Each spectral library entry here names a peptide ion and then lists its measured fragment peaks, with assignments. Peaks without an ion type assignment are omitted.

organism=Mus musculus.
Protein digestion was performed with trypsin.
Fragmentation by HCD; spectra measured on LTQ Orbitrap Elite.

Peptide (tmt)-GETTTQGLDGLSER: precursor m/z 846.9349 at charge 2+
158.093; 172 [y1-17]
175.119; 439 [y1]
230.170; 362 [whole tag]
287.192; 137 [b1]
388.239; 198 [a2]
416.234; 133 [b2]
561.297; 1000 [y5]
618.329; 158 [b4]
676.324; 244 [y6]
904.460; 249 [b7]
Confidence: secure, 99%

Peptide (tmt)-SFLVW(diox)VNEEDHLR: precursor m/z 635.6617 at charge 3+
110.071; 156 [H immonium]
120.081; 43 [F immonium]
175.119; 254 [y1]
213.136; 38 [y3^2]
223.156; 38 [int HL-28]
225.099; 29 [int DH-28]
230.170; 129 [whole tag]
244.094; 30 [int NE]
251.151; 65 [int HL]
253.093; 63 [int DH]
288.203; 107 [y2]
290.150; 35 [int VW(diox)-28]
317.202; 230 [b1]
318.145; 25 [int VW(diox)]
364.126; 35 [int EDH-18]
382.135; 30 [int EDH]
390.686; 25 [y6-18^2]
408.236; 68 [y3-17]
425.262; 518 [y3]
436.276; 195 [a2]
446.261; 48 [b2-18]
464.271; 792 [b2]
523.261; 30 [y4-17]
540.288; 120 [y4]
549.360; 235 [a3]
577.355; 1000 [b3]
648.428; 81 [a4]
651.324; 38 [y5-18]
669.331; 113 [y5]
676.424; 387 [b4]
780.364; 53 [y6-18]
798.374; 109 [y6]
866.500; 83 [a5]
894.497; 176 [b5]
912.417; 209 [y7]
994.455; 39 [y8-17]
1011.487; 111 [y8]
1212.519; 33 [y9-17]
Confidence: probable, 90%

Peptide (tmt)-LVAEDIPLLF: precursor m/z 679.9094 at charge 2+
120.081; 112 [F immonium]
166.086; 60 [y1]
183.149; 222 [int IP-28]
211.145; 179 [int IP]
230.171; 146 [whole tag]
279.170; 64 [y2]
315.260; 43 [a1]
343.255; 132 [b1]
442.322; 114 [b2]
513.363; 81 [b3]
642.404; 99 [b4]
757.430; 1000 [b5]
870.513; 315 [b6]
Confidence: secure, 99%

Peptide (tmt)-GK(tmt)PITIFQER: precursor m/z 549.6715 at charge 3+
112.087; 69 [R-17 immonium]
120.081; 447 [F immonium]
158.092; 147 [y1-17]
175.119; 788 [y1]
230.170; 1000 [whole tag]
287.136; 81 [y2-17]
287.191; 115 [b1]
294.180; 73 [int PIT-18]
304.163; 74 [y2]
312.191; 116 [int PIT]
322.728; 237 [b2^2]
425.274; 64 [int PITI]
427.795; 287 [b4^2]
432.221; 67 [y3]
469.316; 171 [b5-18^2]
478.321; 954 [b5^2]
534.863; 517 [b6^2]
579.284; 165 [y4]
608.401; 138 [b7^2]
680.912; 63 [y9^2]
692.378; 120 [y5]
793.423; 211 [y6]
1003.557; 670 [y8]
Confidence: secure, 99%

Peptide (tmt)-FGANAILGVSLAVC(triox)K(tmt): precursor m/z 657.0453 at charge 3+
120.081; 52 [F immonium]
171.113; 21 [int LG]
173.129; 43 [int SL-28]
187.108; 16 [int VS]
201.124; 26 [int SL]
226.119; 31 [int GVS-18]
230.171; 296 [whole tag]
244.129; 25 [int GVS]
272.161; 18 [int SLA]
359.251; 26 [y1-17]
376.276; 1000 [y1]
434.258; 25 [b2]
505.296; 43 [b3]
509.258; 32 [y2-18]
527.269; 120 [y2]
619.341; 235 [b4]
626.341; 26 [y3]
662.382; 72 [a5]
690.378; 421 [b5]
697.382; 15 [y4]
775.470; 38 [a6]
803.462; 257 [b6]
916.543; 55 [b7]
973.565; 87 [b8]
1141.655; 17 [b10-18]
1142.659; 24 [b10-17]
Confidence: probable, 90%